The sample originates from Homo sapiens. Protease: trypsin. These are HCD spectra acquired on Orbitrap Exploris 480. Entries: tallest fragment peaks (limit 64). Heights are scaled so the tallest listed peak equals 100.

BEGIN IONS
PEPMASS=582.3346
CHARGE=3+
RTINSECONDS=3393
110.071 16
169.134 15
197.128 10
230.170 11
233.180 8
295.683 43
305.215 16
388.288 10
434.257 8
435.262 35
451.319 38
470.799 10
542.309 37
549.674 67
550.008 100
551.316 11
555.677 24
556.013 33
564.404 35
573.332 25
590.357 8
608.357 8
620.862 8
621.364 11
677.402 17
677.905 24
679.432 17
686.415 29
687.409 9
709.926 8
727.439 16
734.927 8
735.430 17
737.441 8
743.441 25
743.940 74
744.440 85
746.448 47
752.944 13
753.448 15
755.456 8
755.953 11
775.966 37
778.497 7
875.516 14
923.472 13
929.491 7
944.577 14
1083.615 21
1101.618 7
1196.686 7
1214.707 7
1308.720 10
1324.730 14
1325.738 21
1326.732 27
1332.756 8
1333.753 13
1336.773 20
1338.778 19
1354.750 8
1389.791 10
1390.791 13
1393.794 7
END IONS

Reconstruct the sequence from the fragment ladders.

At charge 3+, a precursor m/z of 582.3346 gives a neutral mass of 1743.982 Da.

y series, read from the C-terminus, beginning at water plus a proton (19.018):
y1 451.319: +432.301 = K(+304.21)
y2 564.404: +113.085 = L/I
y3 679.432: +115.028 = D
y4 778.497: +99.065 = V
From the end of the y ladder to the whole peptide (MH+): 966.49 = a gap, left open

Stepping through the b ions from the N-terminus, beginning from a proton (1.007):
b1 434.257: +433.250 = E with the terminal +304.21
b2 590.357: +156.100 = R

Between the cleavages of b 590.357 and y 778.497, by the precursor mass: 377.14 = a gap, left open

Putting the steps together: (tmtpro)-ER<377.14>VDLK(tmtpro). This is not a full sequence. I and L are not distinguished.

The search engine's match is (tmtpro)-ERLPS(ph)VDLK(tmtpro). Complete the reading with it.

LPS(ph) accounts for the 377.14 gap (calc. 377.135).
The whole peptide comes to 1743.978 Da, against 1743.982 measured.

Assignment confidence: 0.99
Fragment annotation: b2++ 295.683, intact tag 305.215, b1 434.257, b5-H3PO4++ 435.262, y1 451.319, b7-H3PO4++ 542.309, prec-H3PO4+++ 549.674, prec-H3PO4+++ M+1 550.008, y2 564.404, b2-NH3 573.332, b2 590.357, y3 679.432, b3-NH3 686.415, y4 778.497, y6-H3PO4 944.577, b7-H3PO4 1083.615, b8-H3PO4 1196.686